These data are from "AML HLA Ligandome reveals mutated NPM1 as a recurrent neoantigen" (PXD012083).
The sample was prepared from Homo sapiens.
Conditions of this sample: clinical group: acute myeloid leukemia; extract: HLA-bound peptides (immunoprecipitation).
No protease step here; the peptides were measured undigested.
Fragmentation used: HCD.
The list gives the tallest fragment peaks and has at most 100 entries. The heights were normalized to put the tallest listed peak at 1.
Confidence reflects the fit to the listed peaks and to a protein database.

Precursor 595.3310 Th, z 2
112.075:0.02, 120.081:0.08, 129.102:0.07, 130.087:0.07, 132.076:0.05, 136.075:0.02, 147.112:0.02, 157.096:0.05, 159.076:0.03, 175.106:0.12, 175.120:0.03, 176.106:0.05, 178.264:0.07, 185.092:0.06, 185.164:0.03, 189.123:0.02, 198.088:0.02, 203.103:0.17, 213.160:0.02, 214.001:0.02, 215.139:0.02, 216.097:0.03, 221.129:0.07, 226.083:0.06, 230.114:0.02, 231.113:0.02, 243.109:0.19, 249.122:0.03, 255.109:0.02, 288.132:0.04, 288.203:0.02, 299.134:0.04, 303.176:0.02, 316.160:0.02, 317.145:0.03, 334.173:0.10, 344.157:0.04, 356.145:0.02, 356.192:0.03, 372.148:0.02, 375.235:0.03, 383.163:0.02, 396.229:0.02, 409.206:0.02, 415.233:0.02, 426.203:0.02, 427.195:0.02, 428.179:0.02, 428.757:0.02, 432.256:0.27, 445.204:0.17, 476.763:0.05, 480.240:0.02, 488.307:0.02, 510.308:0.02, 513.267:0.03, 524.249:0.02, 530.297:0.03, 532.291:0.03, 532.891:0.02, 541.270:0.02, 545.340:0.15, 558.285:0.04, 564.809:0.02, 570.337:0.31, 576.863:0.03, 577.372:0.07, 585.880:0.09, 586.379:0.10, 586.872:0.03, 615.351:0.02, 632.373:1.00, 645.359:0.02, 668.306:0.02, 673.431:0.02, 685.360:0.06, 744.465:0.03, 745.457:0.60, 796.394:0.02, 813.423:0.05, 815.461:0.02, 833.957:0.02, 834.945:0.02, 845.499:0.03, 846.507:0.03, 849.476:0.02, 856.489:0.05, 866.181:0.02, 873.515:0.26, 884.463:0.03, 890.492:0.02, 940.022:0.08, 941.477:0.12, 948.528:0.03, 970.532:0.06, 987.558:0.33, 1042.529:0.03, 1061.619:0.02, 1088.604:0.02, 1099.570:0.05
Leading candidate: TTNQISLGSLR (prob. 0.99)
PTMs: none
Intensity explained: 58%
Backbone bonds with an ion: 10 of 10
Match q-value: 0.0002
Protein: COMM domain-containing protein 7 (COMMD7, Q86VX2)
Protein positions: 59-69
Species: Homo sapiens
Precursor neutral mass: 1188.647 Da
Residues the ladder does not order: none
Peak labels:
mz,ion
175.106,a2
175.120,y1
185.092,b2-18
198.088,TN-18 internal
203.103,b2
216.097,TN internal
243.109,NQ internal
288.203,y2
299.134,b3-18
317.145,b3
344.157,TNQ internal
356.192,NQI internal
375.235,y3
415.233,y4-17
427.195,b4-18
428.179,b4-17
432.256,y4
445.204,b4
545.340,y5
558.285,b5
615.351,y6-17
632.373,y6
745.457,y7
856.489,y8-17
873.515,y8
970.532,y9-17
987.558,y9
1088.604,y10